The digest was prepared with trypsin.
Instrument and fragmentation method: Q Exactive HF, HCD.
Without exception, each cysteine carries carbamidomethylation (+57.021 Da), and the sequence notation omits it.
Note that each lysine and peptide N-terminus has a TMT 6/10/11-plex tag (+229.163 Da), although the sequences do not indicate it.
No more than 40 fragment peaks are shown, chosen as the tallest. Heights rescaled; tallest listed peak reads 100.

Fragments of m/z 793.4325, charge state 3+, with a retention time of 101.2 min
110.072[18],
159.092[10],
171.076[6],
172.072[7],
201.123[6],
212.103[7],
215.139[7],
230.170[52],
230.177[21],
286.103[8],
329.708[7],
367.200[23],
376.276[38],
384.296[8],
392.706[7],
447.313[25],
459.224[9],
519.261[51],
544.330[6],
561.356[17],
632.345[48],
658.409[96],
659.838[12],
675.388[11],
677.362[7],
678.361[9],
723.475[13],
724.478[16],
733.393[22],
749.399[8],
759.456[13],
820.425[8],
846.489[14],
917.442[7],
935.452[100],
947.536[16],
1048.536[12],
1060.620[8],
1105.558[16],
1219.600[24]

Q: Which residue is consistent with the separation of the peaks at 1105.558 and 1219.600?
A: That is a gap of 114.042, so it matches asparagine (N) (residue mass 114.043).

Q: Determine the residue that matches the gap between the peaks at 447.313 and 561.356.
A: Delta = 114.043; match: asparagine (N) (residue mass 114.043).

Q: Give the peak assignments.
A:
376.276 → y(1)+
447.313 → y(2)+
561.356 → y(3)+
658.409 → y(4)+
329.708 → y(4)++
759.456 → y(5)+
846.489 → y(6)+
947.536 → y(7)+
1060.620 → y(8)+
519.261 → b(3)+
632.345 → b(4)+
733.393 → b(5)+
820.425 → b(6)+
935.452 → b(7)+
1048.536 → b(8)+
1105.558 → b(9)+
1219.600 → b(10)+
544.330 → y(3)-NH3+
917.442 → b(7)-H2O+
172.072 → internal GN
212.103 → internal PN
215.139 → internal IT
230.170 → cleaved tag

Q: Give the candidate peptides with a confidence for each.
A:
  SSDITSDLGNVLTSTPNAK (confident, 99%)

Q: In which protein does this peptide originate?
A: Isoform 2 of Acyl-CoA-binding domain-containing protein 5 (ACBD5, Q5T8D3-2), residues 123 to 141; number of other genes with the same peptide: 1.